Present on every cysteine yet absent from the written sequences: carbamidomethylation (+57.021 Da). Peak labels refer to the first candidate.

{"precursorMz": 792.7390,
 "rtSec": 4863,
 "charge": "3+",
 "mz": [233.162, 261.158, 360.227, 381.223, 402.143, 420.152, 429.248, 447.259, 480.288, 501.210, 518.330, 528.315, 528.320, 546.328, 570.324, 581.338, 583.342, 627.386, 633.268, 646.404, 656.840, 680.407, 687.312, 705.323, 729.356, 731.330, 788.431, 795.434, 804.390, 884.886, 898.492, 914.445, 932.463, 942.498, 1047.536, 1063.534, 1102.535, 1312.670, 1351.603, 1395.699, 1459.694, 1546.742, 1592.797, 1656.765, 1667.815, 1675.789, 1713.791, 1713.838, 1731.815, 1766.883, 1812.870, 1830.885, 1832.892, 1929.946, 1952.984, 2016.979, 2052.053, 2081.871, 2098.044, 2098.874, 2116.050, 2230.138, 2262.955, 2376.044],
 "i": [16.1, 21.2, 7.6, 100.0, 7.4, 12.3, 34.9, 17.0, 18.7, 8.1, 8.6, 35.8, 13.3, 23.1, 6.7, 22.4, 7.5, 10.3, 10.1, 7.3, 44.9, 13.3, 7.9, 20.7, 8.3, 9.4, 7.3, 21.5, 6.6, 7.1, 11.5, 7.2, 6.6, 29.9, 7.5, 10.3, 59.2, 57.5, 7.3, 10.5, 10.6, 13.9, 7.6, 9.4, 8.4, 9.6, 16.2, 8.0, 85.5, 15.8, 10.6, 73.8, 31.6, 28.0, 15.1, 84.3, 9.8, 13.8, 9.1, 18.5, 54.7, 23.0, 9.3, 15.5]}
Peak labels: y(3) (381.223), y(4) (480.288), y(5) (581.338), y(6) (680.407), y(7) (795.434), y(8) (942.498), y(9) (1102.535), y(11) (1312.670), y(11)^2 (656.840), y(12) (1459.694), y(13) (1546.742), y(15) (1731.815), y(16) (1830.885), y(17) (1929.946), y(18) (2016.979), y(19) (2116.050), b(2) (261.158), b(3) (360.227), b(4) (447.259), b(5) (546.328), y(12)-CH4SO (1395.699), y(14)-H2O (1656.765), y(15)-CH4SO (1667.815), y(15)-H2O (1713.791), y(16)-CH4SO (1766.883), y(16)-H2O (1812.870), y(18)-CH4SO (1952.984), y(19)-CH4SO (2052.053), y(19)-H2O (2098.044), b(4)-H2O (429.248), b(5)-H2O (528.320), b(6)-H2O (627.386), a(2) (233.162), a(5) (518.330), internal GQSM(ox) (420.152), internal PLCFD (633.268)
First choice: FLVSVVGQSM(ox)PLCFDVTVPHK (0.99)
Mods: oxidation on M10
Elemental formula: C108H170N26O30S2
Monoisotopic mass: 2375.2018 Da
Error: -2.8 ppm
Matched intensity: 75%
Bonds covered: 15 of 20
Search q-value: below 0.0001
Residues the ladder does not order: F1-L2, G7-Q8, P11-L12, P19-K21

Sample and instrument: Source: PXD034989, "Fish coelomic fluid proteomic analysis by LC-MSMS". The protease here was trypsin. Mass spectrometer: timsTOF Pro.